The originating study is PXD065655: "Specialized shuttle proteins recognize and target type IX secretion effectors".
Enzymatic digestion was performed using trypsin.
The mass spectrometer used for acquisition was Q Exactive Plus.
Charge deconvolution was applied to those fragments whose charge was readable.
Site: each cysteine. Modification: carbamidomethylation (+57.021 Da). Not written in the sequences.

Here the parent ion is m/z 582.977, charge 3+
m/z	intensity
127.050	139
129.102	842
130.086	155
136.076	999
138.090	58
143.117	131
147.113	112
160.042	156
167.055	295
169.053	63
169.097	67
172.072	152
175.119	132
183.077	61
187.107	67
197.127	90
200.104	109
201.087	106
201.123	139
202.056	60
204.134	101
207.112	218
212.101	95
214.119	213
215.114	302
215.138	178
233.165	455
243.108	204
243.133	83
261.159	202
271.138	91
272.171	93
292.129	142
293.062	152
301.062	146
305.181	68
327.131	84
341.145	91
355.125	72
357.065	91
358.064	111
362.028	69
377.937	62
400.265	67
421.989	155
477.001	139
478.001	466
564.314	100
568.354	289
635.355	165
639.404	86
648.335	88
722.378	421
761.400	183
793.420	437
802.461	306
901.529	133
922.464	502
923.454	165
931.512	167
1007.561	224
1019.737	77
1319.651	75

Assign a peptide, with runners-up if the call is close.
FLAQADAEVYAPAKPR
Confidence: 99%

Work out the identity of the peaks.
136.076 (Imm-Y); 233.165 (a2); 802.461 (y7); 568.354 (y5); 261.159 (b2); 901.529 (y8); 175.119 (y1); 272.171 (y2); 271.138 (int AQA); 639.404 (y6); 400.265 (y3)

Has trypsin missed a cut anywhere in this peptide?
Missed cleavages: none.

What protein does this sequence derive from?
Starch-binding associating with outer membrane (SAMN05444388_102377, A0A1M5J402), residues 166 to 181.

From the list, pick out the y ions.
y1, y2, y3, y5, y6, y7 and y8.